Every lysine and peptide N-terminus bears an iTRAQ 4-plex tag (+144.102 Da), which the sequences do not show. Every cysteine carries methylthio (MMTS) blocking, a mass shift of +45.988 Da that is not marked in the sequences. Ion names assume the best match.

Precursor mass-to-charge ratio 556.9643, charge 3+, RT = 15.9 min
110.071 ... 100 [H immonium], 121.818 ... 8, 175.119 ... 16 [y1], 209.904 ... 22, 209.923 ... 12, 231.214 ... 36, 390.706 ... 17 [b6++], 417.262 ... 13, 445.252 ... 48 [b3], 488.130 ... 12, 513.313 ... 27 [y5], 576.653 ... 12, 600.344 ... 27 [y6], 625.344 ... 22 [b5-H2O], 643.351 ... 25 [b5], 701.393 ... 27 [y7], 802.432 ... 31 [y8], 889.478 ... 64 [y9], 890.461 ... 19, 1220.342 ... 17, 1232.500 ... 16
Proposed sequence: ATQPTHSTTSPLAGR
Probability correct: 99%
Mods: only the fixed ones; Elemental formula: C67[13C]3H117N22[15N]O24; Calculated mass: 1667.8713 Da; Cleavages seen: 8 of 14; Precursor neutral mass: 1667.871 Da

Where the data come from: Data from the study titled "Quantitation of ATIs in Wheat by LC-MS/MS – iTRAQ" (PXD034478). The study covers Triticum aestivum and Triticum turgidum subsp. durum. Sample details: material: wholemeal flour (grain); extract: total extractable protein (50% 1-propanol, Tris-HCl, DTT), tryptic peptides; itraq mix: control cultivar (114, 116) and ATI-silenced line (115, 117). Digestion enzyme: trypsin. Instrument | Q Exactive HF.